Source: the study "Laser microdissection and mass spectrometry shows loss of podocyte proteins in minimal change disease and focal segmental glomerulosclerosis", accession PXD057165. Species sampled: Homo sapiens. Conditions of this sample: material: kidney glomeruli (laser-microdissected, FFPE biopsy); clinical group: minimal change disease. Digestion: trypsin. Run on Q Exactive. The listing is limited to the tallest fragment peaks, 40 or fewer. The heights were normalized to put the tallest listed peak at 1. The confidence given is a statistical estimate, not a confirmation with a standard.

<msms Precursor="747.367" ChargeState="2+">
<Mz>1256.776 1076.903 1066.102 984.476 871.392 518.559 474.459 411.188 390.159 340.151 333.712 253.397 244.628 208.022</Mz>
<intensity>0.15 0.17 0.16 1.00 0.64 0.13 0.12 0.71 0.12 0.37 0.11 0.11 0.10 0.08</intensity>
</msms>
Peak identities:
* 340.151 = b3
* 411.188 = b4
* 871.392 = y7
* 984.476 = y8
Leading candidate: (pyro)-QDIAVISDSYFPR
Estimated confidence: 0.90
Formula: C68H100N16O22; Calculated monoisotopic mass: 1492.7198 Da; Explained intensity: 69%; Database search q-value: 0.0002; Observed mass: 1492.719 Da